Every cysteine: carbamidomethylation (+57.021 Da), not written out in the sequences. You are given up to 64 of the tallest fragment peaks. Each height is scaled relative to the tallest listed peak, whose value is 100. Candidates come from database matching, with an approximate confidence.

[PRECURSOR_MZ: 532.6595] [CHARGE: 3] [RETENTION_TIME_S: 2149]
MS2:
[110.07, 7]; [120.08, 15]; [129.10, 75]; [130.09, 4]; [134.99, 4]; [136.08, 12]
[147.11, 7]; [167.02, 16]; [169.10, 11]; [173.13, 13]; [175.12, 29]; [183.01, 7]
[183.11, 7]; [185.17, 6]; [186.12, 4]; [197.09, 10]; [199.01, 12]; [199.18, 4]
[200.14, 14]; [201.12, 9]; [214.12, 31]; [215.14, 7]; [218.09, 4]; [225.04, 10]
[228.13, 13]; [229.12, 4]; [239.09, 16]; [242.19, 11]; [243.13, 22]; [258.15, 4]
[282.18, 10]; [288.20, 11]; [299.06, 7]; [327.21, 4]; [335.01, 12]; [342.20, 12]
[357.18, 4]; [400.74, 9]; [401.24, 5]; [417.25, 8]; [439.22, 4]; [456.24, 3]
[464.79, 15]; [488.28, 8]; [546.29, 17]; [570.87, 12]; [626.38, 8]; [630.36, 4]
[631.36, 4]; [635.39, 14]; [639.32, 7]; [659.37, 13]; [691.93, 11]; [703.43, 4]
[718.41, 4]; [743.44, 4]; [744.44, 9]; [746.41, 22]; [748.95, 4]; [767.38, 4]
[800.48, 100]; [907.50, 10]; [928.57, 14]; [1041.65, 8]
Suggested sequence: VNLEVIKPWITKR, probability 99%
Elemental formula: C75H126N20O18
Theoretical neutral mass: 1594.9559 Da
Precursor error: +0.5 ppm
Intensity explained: 39%
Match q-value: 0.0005
Species: Mus musculus
Observed mass: 1594.957 Da
Residues the ladder does not order: W9-K12
Assignments: {"y1+": 175.12, "y5+": 703.43, "y6+": 800.48, "y6++": 400.74, "y7+": 928.57, "y7++": 464.79, "y8+": 1041.65, "y9++": 570.87, "y10++": 635.39, "y11++": 691.93, "y12++": 748.95, "b2+": 214.12, "b3+": 327.21, "b4+": 456.24, "y10-H2O++": 626.38, "b2-NH3+": 197.09, "b4-NH3+": 439.22, "a2+": 186.12, "internal LEV": 342.20, "internal NLE": 357.18}

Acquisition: The material is from Mus musculus. The sample: strain: RAW264.7; material: macrophage cell line whole-cell lysate; time: 20 minutes; extract: anti-Gpr54 immunoprecipitation, on-bead tryptic digest. Proteolytic enzyme: trypsin. Run on Q Exactive, fragmented with HCD.